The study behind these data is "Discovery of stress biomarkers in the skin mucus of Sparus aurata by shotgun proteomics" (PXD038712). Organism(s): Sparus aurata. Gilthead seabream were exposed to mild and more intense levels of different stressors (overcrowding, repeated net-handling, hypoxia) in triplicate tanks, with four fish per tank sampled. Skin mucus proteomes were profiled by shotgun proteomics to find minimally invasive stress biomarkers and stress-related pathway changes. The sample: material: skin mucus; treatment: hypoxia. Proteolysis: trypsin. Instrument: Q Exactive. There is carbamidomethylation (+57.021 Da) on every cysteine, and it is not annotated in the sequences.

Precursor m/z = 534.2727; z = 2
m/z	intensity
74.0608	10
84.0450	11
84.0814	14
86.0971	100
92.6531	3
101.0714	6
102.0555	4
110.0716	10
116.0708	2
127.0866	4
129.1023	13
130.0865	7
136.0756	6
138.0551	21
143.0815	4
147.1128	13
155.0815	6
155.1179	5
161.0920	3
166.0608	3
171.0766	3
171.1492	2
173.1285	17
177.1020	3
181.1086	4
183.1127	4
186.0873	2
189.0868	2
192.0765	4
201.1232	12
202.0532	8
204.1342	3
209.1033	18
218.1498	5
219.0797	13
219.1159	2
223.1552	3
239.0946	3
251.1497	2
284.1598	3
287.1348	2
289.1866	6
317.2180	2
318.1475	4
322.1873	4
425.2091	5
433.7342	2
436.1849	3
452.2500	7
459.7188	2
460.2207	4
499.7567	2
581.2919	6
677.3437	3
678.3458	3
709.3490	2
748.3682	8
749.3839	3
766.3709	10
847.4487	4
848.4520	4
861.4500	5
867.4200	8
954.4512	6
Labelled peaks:
Imm-T 74.0608
Imm-E-H2O 84.0450
Imm-K-NH3 84.0814
Imm-L/I 86.0971
Imm-Q 101.0714
Imm-E 102.0555
y1-H2O 129.1023
y1-NH3 130.0865
Imm-Y 136.0756
int(AA) 143.0815
y1 147.1128
int(ST-CO) 161.0920
int(ST-H2O) 171.0766
a2 173.1285
b2-H2O 183.1127
int(GQ) 186.0873
int(ST) 189.0868
b2 201.1232
y2 218.1498
b3-H2O 284.1598
int(TGQ) 287.1348
y3 289.1866
y8-H2O^2+ 425.2091
y4 452.2500
y5 581.2919
y6 709.3490
y7-H2O 748.3682
y7 766.3709
y8 867.4200
y9 954.4512
Peptide matches:
1. ISTGQEYAAK | confident
Molecular formula: C46H74N12O17
Calculated mass: 1066.5295 Da
Precursor error: +1.3 ppm
Intensity explained: 65%
Species: Sparus aurata
Order not shown by the fragments: none